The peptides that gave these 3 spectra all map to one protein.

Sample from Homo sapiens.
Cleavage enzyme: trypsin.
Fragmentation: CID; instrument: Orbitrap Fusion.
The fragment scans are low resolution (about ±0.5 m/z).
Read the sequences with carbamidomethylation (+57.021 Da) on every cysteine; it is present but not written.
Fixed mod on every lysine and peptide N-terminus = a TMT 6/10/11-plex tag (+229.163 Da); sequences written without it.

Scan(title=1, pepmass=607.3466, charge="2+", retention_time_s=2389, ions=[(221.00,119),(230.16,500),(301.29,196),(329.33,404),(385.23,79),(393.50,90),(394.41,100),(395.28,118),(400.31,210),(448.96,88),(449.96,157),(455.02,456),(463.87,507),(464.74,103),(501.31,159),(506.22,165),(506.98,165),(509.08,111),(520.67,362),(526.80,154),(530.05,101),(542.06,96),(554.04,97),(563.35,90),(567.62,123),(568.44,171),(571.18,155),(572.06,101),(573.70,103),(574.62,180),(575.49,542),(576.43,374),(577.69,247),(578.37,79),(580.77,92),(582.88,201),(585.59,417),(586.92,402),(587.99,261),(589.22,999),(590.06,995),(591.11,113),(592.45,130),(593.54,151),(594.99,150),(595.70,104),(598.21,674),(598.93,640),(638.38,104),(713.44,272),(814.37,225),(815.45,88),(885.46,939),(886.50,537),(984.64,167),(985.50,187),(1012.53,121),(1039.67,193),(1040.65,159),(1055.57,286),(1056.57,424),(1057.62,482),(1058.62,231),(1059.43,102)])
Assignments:
ion	m/z
y6	713.44
y7 +T	814.37
y8 +A	885.46
b1 +V	329.33
b2 +A	400.31
b3 +T	501.31
b4 +H	638.38
b7++ +SSN	463.87
b8 +I	1039.67
y3-NH3	385.23
a1	301.29
parent-H2O++	598.21
y7 13C	815.45
y8 13C	886.50
b8 13C	1040.65
Sequence: VATHSSNIR
Certainty: 0.99
Alternative assignments: n/a

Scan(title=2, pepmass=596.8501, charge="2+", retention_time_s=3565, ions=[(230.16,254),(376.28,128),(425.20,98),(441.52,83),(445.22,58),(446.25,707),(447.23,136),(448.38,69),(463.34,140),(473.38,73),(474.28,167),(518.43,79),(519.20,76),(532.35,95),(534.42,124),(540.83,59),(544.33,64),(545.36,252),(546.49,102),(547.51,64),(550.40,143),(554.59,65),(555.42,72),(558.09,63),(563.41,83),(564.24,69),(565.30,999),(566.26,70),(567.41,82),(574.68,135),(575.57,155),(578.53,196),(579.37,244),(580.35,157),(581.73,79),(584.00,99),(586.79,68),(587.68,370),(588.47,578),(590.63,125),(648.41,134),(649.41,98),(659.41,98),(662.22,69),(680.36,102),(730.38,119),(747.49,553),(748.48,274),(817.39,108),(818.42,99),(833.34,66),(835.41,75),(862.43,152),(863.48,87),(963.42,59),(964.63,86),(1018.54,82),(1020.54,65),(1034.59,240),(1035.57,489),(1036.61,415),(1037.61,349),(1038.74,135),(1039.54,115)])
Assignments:
ion	m/z
y1 +K	376.28
y2 +S	463.34
y3 +A	534.42
y4 +N	648.41
y5 +V	747.49
y6 +D	862.43
b2 +TD	446.25
b3 +V	545.36
b4 +N	659.41
b5 +A	730.38
b6 +S	817.39
y2-H2O	445.22
parent-H2O++	587.68
b2 13C	447.23
b3 13C	546.49
y5 13C	748.48
y6 13C	863.48
Sequence: TDVNASK
Certainty: 0.99
Alternative assignments: n/a

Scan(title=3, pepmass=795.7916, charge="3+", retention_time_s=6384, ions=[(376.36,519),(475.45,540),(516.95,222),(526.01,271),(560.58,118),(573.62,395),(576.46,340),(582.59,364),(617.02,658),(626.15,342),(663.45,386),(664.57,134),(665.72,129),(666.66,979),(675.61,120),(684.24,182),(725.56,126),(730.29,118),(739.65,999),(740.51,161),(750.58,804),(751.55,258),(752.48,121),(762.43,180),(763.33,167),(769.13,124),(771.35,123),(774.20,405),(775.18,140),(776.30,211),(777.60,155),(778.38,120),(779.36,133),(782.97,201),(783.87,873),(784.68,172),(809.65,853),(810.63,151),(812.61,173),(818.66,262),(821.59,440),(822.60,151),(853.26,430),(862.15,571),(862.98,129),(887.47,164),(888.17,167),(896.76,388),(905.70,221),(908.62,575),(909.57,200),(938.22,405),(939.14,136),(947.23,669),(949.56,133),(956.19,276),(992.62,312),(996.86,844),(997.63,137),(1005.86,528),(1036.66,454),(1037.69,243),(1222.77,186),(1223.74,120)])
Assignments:
ion	m/z
y1 +K	376.36
y2 +V	475.45
y3 +T	576.46
y4 +S	663.45
y5 +S	750.58
y6 +A	821.59
y7 +S	908.62
y8 +Q	1036.66
y10 +SV	1222.77
b5	812.61
b6 +H	949.56
b7++ +T	526.01
b8++ +L	582.59
b9++ +S	626.15
b10++ +V	675.61
b11++ +Q	739.65
b12++ +S	782.97
b13++ +A	818.66
b14++ +S	862.15
b15++ +S	905.70
b16++ +T	956.19
b17++ +V	1005.86
b12-H2O++	774.20
b13-H2O++	809.65
b15-H2O++	896.76
y4 13C	664.57
y5 13C	751.55
y6 13C	822.60
y7 13C	909.57
y8 13C	1037.69
y10 13C	1223.74
Sequence: IMPIQHTLSVQSASSTVK
Certainty: 0.99
Alternative assignments: n/a

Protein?
MAP7 domain-containing protein 3 (MAP7D3, Q8IWC1).

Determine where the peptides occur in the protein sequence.
VATHSSNIR (43-51), IMPIQHTLSVQSASSTVK (542-559), TDVNASK (725-731).

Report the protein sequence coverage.
They cover 34 of 876 residues (4%).